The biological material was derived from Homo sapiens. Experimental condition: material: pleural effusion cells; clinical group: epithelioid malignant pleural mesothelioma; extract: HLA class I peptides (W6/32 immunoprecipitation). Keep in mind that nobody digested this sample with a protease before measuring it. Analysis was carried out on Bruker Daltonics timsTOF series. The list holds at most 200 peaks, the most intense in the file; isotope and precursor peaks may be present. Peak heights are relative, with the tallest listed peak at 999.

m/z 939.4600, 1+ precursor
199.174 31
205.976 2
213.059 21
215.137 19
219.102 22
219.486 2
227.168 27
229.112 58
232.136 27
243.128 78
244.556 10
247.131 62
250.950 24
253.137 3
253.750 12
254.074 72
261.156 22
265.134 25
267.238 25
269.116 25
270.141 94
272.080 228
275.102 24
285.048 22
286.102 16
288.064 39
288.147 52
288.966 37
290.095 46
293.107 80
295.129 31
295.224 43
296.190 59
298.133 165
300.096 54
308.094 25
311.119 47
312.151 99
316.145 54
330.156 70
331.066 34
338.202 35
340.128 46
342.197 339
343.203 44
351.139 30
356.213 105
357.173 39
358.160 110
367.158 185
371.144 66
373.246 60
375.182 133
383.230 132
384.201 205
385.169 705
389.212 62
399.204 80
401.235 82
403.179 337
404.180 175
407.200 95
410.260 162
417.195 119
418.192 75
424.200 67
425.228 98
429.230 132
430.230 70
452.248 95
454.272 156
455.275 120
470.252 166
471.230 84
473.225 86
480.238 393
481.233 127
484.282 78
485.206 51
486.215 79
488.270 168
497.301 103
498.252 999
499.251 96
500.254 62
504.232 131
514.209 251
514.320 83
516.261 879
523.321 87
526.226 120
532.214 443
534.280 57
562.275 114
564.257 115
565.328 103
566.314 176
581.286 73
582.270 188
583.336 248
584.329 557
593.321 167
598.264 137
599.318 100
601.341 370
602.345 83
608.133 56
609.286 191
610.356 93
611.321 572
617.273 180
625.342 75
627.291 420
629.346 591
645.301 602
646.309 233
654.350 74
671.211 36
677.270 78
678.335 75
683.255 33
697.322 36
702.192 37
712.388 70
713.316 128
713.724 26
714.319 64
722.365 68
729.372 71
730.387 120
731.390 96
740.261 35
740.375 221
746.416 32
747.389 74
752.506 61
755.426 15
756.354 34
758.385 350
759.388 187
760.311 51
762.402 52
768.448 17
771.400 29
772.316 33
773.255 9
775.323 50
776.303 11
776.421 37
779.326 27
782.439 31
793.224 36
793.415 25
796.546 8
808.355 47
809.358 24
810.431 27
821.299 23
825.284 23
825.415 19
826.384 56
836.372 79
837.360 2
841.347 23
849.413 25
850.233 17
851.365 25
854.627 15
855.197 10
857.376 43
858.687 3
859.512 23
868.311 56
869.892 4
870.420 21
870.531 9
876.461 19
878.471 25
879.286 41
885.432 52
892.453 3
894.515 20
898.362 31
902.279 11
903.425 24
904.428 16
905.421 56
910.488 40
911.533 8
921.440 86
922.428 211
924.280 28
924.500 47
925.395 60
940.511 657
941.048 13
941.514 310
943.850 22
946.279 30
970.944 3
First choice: LLDSSLEY (confidence 0.99)
Molecular formula: C42H66N8O16; Theoretical neutral mass: 938.4597 Da; Mass error: -7.4 ppm; Source protein: T-complex protein 1 subunit gamma (CCT3, P49368); Protein's organism: Homo sapiens
Annotation:
m/z 311.119: y(2) +EY
m/z 424.200: y(3) +L
m/z 598.264: y(5) +SS
m/z 826.384: y(7) +LD
m/z 227.168: b(2) +LL
m/z 342.197: b(3) +D
m/z 429.230: b(4) +S
m/z 516.261: b(5) +S
m/z 629.346: b(6) +L
m/z 758.385: b(7) +E
m/z 293.107: y(2)-H2O
m/z 808.355: y(7)-H2O
m/z 498.252: b(5)-H2O
m/z 611.321: b(6)-H2O
m/z 740.375: b(7)-H2O
m/z 199.174: a(2)
m/z 401.235: a(4)
m/z 488.270: a(5)
m/z 601.341: a(6)
m/z 730.387: a(7)
m/z 921.440: parent-H2O
m/z 922.428: parent-NH3
m/z 270.141: SSL-H2O internal
m/z 272.080: DSS-H2O internal
m/z 288.147: SSL internal
m/z 290.095: DSS internal
m/z 298.133: LDS-H2O internal
m/z 316.145: LDS internal
m/z 403.179: LDSS internal
m/z 417.195: SSLE internal
m/z 343.203: b(3) M+1
m/z 404.180: LDSS internal M+1
m/z 430.230: b(4) M+1
m/z 499.251: b(5)-H2O M+1
m/z 500.254: b(5)-H2O M+2
m/z 602.345: a(6) M+1
m/z 731.390: a(7) M+1
m/z 759.388: b(7) M+1
m/z 809.358: y(7)-H2O M+1